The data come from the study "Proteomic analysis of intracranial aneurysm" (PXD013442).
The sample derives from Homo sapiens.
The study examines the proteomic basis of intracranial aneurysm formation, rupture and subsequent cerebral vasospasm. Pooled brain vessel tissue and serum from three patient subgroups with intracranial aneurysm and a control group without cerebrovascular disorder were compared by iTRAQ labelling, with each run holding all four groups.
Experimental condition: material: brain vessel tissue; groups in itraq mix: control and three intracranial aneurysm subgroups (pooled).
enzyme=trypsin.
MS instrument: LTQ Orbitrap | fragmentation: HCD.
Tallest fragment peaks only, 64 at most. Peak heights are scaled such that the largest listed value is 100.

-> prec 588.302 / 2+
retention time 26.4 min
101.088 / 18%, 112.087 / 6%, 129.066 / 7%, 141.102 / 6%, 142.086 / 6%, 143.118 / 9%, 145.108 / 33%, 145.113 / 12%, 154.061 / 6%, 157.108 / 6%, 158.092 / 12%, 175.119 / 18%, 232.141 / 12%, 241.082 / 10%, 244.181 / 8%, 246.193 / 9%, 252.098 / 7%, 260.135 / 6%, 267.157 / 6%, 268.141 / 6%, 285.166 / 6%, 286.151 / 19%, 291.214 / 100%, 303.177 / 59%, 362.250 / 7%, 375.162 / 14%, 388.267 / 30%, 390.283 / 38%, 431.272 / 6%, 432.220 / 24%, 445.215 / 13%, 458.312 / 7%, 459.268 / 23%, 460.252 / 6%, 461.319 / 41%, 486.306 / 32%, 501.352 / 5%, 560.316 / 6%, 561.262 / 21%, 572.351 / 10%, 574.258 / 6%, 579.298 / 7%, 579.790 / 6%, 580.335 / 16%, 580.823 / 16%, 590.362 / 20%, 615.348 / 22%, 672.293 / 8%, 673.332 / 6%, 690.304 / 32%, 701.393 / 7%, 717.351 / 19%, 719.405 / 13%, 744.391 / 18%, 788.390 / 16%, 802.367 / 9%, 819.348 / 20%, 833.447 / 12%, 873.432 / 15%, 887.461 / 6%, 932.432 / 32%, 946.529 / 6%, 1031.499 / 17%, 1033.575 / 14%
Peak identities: {"303.177": "y2", "145.108": "intact tag", "690.304": "y5", "932.432": "y7", "486.306": "b3", "432.220": "y3", "615.348": "b4", "561.262": "y4", "819.348": "y6", "286.151": "y2-17", "744.391": "b5", "175.119": "y1", "873.432": "b6", "158.092": "y1-17", "244.181": "b1", "672.293": "y5-18", "579.298": "prec-18^2+", "458.312": "a3", "285.166": "y2-18", "157.108": "y1-18", "112.087": "immonium R-17", "579.790": "prec-17^2+"}
Best match: (+144.10)-VLEEEEQR, probability 0.99
Calculated mass: 1174.5952 Da; Intensity explained: 41%; Bonds covered: 7 of 7; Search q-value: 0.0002; From protein: Caldesmon (CALD1, Q05682); Species: Homo sapiens; Neutral mass: 1174.589 Da